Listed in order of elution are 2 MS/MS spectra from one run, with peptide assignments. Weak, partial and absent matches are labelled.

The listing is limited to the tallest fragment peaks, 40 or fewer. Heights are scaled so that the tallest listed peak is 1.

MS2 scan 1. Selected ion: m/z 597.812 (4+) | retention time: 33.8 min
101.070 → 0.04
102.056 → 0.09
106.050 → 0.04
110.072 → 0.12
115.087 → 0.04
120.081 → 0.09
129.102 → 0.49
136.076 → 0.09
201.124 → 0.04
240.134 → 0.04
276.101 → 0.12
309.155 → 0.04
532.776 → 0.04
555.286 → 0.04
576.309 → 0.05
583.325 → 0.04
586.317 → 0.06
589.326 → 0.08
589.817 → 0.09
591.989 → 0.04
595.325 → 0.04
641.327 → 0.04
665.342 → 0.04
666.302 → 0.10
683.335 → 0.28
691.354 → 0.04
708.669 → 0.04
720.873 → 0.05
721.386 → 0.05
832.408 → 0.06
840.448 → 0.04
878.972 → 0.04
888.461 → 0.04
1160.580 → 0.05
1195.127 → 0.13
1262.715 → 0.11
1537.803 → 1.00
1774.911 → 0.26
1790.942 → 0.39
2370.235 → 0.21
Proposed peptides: {"PGLVDSNPAPPESQEKKPLKPC[Carbamidomethyl]": 0.60}
Assigned peaks: 101.07 = imm Q | 102.06 = imm E | 276.10 = y2+ | 666.30 = b7-NH3+ | 683.34 = b7+ | 720.87 = y12++ | 1537.80 = y13+

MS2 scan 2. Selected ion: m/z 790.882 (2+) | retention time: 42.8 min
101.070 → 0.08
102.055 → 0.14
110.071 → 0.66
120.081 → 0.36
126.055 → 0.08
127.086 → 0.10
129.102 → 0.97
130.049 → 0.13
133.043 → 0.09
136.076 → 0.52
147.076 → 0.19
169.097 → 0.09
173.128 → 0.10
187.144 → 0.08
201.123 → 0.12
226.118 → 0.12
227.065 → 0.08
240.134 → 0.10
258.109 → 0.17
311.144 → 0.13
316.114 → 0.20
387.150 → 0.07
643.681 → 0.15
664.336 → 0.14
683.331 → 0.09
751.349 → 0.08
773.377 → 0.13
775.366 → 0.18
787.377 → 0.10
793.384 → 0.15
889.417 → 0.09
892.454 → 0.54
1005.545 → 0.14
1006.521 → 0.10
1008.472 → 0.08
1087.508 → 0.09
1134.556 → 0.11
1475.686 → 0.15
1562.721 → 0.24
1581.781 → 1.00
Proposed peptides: {"LGEHNIEVLEGNEQ": 0.90}
Elemental formula: C66H105N19O26 | Calculated monoisotopic mass: 1579.7478 Da | Share of listed intensity explained: 31% | Backbone bonds with an ion: 5 of 13 | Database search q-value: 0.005
Assigned peaks: 101.07 = imm Q | 102.06 = imm E | 110.07 = imm H | 130.05 = y1-NH3+ | 147.08 = y1+ | 258.11 = y2-H2O+ | 664.34 = b6+ | 775.37 = b7-H2O+ | 793.38 = b7+ | 892.45 = b8+ | 1005.55 = b9+

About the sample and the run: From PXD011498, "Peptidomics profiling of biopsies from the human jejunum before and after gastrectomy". The material is from Homo sapiens. Sample conditions: material: jejunum biopsy tissue; extract: peptides, guanidine HCl homogenate, acetonitrile precipitation, HLB solid phase extraction, reduced and alkylated. No protease was added before measurement. Instrument | Q Exactive.